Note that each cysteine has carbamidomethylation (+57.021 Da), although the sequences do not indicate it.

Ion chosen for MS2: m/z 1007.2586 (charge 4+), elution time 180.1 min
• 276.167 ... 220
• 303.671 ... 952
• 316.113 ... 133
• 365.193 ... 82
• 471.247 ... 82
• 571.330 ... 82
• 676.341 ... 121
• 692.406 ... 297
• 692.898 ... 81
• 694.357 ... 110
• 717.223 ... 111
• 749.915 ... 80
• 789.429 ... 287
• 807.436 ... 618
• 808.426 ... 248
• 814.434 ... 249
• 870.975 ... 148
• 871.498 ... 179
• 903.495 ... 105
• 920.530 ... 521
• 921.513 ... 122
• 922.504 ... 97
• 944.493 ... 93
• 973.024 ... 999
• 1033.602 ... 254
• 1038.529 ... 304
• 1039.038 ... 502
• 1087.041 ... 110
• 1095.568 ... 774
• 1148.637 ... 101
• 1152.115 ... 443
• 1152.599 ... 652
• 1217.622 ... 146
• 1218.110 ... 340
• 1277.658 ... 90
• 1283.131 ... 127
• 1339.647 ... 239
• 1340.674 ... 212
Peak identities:
| m/z | ion |
|---|---|
| 276.167 | y2+ |
| 316.113 | int. DEA |
| 365.193 | b3+ |
| 471.247 | int. ILDE |
| 571.330 | y10++ |
| 676.341 | b6-H2O+ |
| 692.406 | y12++ |
| 694.357 | b6+ |
| 749.915 | y13++ |
| 789.429 | b7-H2O+ |
| 807.436 | b7+ |
| 814.434 | y14++ |
| 870.975 | y15++ |
| 903.495 | b8-NH3+ |
| 920.530 | b8+ |
| 973.024 | y17++ |
| 1033.602 | b9+ |
| 1038.529 | y18++ |
| 1039.038 | y18++ isotope |
| 1087.041 | y19-NH3++ |
| 1095.568 | y19++ |
| 1148.637 | b10+ |
| 1152.115 | y20++ |
| 1217.622 | y21++ |
| 1277.658 | b11+ |
| 1339.647 | y23++ |
Best hit: LNHVETLILDEADEMLNMGFLEDIEAIISRVPETR - very high
Formula: C175H285N45O59S2
Theoretical neutral mass: 4025.0126 Da
Intensity explained: 69%
Backbone bonds with an ion: 19 of 34
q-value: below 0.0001
Organism: Streptococcus mutans
Order not fixed by the main ion series: L1-H3, V4-T6, D13-E14, G19-F20, I24-E25, A26-E33, T34-R35

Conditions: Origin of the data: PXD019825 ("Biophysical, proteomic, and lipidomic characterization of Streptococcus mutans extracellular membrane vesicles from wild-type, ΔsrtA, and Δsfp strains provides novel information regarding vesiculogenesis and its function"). The sample was taken from Streptococcus mutans serotype C. Experimental condition: material: cytoplasmic membrane; medium: Terleckyj defined medium; genotype: wild type. Enzyme: trypsin. Mass spectrometer: Q Exactive HF.